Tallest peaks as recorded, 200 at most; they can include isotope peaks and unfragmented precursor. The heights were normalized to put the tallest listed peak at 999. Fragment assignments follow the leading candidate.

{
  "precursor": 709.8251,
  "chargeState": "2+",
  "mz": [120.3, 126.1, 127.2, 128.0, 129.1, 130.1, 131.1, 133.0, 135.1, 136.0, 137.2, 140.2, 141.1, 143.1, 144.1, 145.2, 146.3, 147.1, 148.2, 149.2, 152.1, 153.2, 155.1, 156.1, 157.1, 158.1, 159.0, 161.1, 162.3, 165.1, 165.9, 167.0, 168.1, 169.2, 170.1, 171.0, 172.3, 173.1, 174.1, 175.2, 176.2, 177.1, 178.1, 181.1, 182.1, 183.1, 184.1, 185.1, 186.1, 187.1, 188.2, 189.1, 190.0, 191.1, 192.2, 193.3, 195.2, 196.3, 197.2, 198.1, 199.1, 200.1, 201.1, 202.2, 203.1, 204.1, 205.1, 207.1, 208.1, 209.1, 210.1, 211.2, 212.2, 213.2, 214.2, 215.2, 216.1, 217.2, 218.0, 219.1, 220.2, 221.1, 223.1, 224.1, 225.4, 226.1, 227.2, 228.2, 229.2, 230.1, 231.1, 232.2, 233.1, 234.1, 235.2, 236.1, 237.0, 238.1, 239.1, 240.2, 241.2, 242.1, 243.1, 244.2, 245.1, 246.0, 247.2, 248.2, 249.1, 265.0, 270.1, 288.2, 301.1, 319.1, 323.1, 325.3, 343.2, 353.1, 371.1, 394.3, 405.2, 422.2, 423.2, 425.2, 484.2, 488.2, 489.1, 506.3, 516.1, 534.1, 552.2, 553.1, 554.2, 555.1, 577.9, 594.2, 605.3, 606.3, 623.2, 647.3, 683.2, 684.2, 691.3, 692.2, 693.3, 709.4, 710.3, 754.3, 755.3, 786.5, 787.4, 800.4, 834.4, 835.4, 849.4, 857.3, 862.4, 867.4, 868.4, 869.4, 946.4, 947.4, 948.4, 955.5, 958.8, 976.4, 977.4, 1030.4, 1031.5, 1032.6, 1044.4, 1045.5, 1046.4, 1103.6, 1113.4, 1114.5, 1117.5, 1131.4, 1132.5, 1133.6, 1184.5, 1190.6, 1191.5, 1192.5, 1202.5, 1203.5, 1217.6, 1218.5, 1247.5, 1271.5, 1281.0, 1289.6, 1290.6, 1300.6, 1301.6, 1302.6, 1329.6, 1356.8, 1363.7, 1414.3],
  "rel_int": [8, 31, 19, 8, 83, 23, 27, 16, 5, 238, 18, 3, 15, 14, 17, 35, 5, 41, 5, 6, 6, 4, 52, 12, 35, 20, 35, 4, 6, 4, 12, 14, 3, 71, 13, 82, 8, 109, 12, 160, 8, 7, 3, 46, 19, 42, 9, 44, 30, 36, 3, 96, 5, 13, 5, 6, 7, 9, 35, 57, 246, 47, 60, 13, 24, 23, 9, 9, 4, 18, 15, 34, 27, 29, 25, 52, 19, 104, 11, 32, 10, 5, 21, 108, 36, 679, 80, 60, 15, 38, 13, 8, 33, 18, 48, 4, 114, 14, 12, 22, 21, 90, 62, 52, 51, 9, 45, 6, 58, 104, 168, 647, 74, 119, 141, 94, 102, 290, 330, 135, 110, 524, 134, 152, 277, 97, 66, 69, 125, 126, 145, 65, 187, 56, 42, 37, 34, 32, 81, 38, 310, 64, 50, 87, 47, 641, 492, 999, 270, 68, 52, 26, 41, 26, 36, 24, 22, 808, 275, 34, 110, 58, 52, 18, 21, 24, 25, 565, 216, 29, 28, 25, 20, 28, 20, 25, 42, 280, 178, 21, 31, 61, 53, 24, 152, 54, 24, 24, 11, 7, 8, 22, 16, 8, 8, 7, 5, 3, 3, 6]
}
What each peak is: immonium Y 136.0, y1-H2O 157.1, y1 175.2, a2 189.1, b2-H2O 199.1, b2 217.2, b3-H2O 270.1, b3 288.2, b4-H2O 371.1, y3 425.2, b5-H2O 534.1, b5 552.2, b5 isotope 553.1, y4 554.2, y4 isotope 555.1, b6-H2O 647.3, y5 683.2, y5 isotope 684.2, y6 754.3, y6 isotope 755.3, y7-H2O 849.4, y7 867.4, y7 isotope 868.4, b9-H2O 976.4, y8 1030.4, y8 isotope 1031.5, y9-H2O 1113.4, y9-NH3 1114.5, y9 1131.4, y9 isotope 1132.5, y10-H2O 1184.5, y10 1202.5, y10 isotope 1203.5, y11 1289.6, y11 isotope 1290.6
First choice: ESATYIAEEYSR, probability 0.99
Modified residues: none
Molecular formula: C61H91N15O24
Calculated mass: 1417.6361 Da
Precursor error: -0.3 ppm
Matched intensity: 46%
Cleavages seen: 10 of 11
Source protein: DNA replication licensing factor MCM3 (MCM3, P25205)
Observed mass: 1417.636 Da
Specificity: one end was not made by the enzyme
Order not shown by the fragments: Y10-S11

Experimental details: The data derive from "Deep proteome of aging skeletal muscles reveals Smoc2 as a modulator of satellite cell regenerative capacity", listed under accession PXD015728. The sample analysed here came from Homo sapiens. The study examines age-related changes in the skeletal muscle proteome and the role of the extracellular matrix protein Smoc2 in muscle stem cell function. The peptides come from proteins digested with trypsin. Tandem mass spectra were obtained on Orbitrap Fusion Lumos. Low-resolution MS/MS; allow 0.5 m/z on fragment masses.